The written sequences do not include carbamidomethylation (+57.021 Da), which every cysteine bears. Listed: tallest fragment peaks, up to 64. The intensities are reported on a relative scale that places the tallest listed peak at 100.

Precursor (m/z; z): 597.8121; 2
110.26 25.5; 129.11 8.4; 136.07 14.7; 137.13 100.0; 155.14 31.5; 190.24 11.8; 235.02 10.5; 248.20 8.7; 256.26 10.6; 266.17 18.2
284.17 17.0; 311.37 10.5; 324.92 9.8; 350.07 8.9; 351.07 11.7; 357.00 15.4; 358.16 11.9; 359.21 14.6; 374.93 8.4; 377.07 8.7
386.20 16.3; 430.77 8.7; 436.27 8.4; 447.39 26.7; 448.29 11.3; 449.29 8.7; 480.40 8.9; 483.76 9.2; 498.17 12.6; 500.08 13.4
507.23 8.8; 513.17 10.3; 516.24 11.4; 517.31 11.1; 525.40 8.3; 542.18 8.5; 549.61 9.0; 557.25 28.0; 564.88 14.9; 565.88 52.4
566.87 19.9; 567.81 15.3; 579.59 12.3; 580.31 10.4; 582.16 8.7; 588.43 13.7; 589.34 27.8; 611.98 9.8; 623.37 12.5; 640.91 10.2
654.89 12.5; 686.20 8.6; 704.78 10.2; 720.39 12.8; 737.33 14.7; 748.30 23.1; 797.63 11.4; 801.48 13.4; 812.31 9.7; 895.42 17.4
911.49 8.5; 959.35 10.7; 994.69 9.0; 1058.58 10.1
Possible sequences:
1) K[Label:13C(6)15N(2)]VM[Oxidation]EHVYEK[Label:13C(6)15N(2)] (prob. 0.99)
Modifications: a heavy SILAC label on K1, oxidation on M3 and a heavy SILAC label on K9; Elemental formula: C40[13C]12H83N9[15N]4O16S; Calculated mass: 1193.6085 Da; Precursor error: +0.9 ppm; Explained intensity: 32%; Organism: Homo sapiens; Order not fixed by the main ion series: E4-V6
Assigned peaks: y1 = 155.14, y2 = 284.17, y3 = 447.39, y6 = 812.31, y7 = 959.35, y7^2 = 480.40, y8 = 1058.58, b6 = 748.30, b7 = 911.49, y1-18 = 137.13, y2-18 = 266.17, imm H = 110.26, imm Y = 136.07

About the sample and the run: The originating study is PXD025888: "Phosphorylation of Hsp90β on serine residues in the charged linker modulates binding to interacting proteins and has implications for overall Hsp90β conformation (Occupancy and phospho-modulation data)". Sample source (organism): Homo sapiens. Data were collected on Orbitrap Fusion. Expect fragment mass errors of up to 0.5 m/z.